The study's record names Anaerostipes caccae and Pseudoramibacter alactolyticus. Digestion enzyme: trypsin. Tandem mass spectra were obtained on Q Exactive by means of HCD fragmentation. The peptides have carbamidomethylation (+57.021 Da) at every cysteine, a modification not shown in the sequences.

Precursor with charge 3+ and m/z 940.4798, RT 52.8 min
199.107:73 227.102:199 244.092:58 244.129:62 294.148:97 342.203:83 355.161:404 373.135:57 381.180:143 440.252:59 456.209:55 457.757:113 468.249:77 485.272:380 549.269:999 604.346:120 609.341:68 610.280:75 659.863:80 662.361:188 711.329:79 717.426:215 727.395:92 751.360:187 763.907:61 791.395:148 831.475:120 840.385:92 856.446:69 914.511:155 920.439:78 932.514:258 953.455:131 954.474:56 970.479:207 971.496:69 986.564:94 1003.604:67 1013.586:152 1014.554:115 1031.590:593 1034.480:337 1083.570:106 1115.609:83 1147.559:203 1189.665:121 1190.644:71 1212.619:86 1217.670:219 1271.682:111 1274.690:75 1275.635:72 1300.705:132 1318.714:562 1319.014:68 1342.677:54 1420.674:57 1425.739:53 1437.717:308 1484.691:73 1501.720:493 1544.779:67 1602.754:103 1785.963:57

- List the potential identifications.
  * KGGTFLLNTVWTPEQINEELPASM(+15.99)K	0.99

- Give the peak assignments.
  549.269 = y5 | 1031.590 = b10 | 1318.714 = b12 | 1501.720 = y13 | 355.161 = internal PEQ | 485.272 = y5-CH4SO | 1034.480 = y9 | 1437.717 = y13-CH4SO | 932.514 = b9 | 1217.670 = b11 | 717.426 = b7 | 970.479 = y9-CH4SO | 1147.559 = y10 | 227.102 = internal PE | 662.361 = y6 | 751.360 = y13^2+ | 914.511 = b9-H2O | 1013.586 = b10-H2O | 791.395 = y7 | 381.180 = y3 | 1300.705 = b12-H2O | 1189.665 = a11 | 831.475 = b8 | 604.346 = b6 | 1014.554 = b10-NH3 | 457.757 = b9-H2O^2+ | 1083.570 = y10-CH4SO | 1602.754 = y14 | 294.148 = y2 | 727.395 = y7-CH4SO | 659.863 = b12^2+ | 711.329 = internal PEQINE | 920.439 = y8 | 468.249 = internal PEQI | 1484.691 = y13-NH3 | 199.107 = internal TP | 1275.635 = y11 | 856.446 = y8-CH4SO | 609.341 = b11^2+ | 763.907 = b14-H2O^2+ | 244.092 = internal NE | 1785.963 = b16 | 373.135 = internal NEE | 456.209 = internal TPEQ

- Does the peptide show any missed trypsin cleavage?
  Missed sites: 1, after K1.

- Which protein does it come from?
  Pyruvate:ferredoxin oxidoreductase (nifJ, E6MEU9, Pseudoramibacter alactolyticus), residues 510 to 534.

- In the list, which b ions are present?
  b6, b7, b8, b9, b10, b11, b12 and b16.

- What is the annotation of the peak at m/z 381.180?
  Peak at m/z 381.180, assigned y3: the last 3 residues (SMK), charge 1+.